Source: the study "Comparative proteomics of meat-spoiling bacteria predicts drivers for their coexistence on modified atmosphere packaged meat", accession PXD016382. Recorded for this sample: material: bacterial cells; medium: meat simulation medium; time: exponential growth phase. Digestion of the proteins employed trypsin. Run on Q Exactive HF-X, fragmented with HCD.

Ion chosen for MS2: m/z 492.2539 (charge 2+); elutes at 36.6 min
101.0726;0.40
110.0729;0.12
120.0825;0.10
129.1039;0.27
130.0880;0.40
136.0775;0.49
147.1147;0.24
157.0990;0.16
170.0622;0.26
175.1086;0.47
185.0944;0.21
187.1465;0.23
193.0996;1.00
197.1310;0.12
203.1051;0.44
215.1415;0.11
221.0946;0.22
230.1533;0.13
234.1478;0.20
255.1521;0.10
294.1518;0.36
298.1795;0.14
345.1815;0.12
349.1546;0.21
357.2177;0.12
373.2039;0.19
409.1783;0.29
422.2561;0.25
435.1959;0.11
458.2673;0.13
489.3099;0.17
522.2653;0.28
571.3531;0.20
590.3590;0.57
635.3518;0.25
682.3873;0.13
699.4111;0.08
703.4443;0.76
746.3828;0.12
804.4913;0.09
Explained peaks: 193.10 -> a2 | 136.08 -> imm Y | 130.09 -> y1-NH3 | 101.07 -> imm Q | 294.15 -> y2 | 409.18 -> y3 | 522.27 -> y4 | 129.10 -> y1-H2O | 635.35 -> y5 | 147.11 -> y1 | 221.09 -> b2 | 349.15 -> b3 | 571.35 -> y5-CH4SO | 373.20 -> y6-H2O^2 | 230.15 -> y2-CH4SO | 458.27 -> y4-CH4SO | 746.38 -> y6-NH3 | 345.18 -> y3-CH4SO | 699.41 -> y6-CH4SO
Hits:
1. GYQIIDM(ox)K, 99%
Theoretical neutral mass: 982.4794 Da | Precursor mass error: +14.1 ppm | Cleavages seen: 6 of 7 | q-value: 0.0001